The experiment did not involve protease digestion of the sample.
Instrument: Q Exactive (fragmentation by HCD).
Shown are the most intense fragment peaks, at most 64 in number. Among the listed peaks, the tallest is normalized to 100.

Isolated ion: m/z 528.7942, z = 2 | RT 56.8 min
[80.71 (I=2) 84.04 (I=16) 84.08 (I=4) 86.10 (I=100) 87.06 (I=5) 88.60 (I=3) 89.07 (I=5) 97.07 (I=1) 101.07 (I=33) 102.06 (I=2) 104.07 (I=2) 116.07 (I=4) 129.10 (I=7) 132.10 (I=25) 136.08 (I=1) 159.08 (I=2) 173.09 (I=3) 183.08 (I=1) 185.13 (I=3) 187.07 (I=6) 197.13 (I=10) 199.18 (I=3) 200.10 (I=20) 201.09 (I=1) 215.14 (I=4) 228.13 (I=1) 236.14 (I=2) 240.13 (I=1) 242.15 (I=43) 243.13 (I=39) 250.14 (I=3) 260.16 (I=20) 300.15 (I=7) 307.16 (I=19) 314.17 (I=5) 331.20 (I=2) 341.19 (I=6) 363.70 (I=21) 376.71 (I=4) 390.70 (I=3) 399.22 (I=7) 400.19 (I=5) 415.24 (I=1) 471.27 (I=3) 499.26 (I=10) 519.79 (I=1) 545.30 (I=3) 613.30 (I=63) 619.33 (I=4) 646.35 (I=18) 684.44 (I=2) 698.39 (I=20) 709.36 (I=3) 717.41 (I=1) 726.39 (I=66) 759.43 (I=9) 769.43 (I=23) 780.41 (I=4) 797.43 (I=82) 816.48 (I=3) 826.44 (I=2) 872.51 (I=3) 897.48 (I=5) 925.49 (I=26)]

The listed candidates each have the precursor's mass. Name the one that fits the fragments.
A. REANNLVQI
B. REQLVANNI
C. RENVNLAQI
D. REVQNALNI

C fits best. Looking at matched b and y ions, we get 5 for A, 2 for B, 13 for C and 3 for D.

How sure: 99%
Interpreted peaks: 84.04 immonium E-H2O, 86.10 immonium L/I, 87.06 immonium N, 101.07 immonium Q, 102.06 immonium E, 132.10 y1+, 185.13 int(LA), 200.10 int(AQ), 228.13 int(NL), 242.15 y2-H2O+, 243.13 y2-NH3+, 250.14 b4++, 260.16 y2+, 307.16 b5++, 314.17 y3-NH3+, 331.20 y3+, 363.70 b6++, 390.70 b7-NH3++, 399.22 b7++, 400.19 b3+, 471.27 a4+, 499.26 b4+, 519.79 p-H2O++, 613.30 b5+, 698.39 a6+, 709.36 b6-NH3+, 726.39 b6+, 769.43 a7+, 780.41 b7-NH3+, 797.43 b7+, 897.48 a8+, 925.49 b8+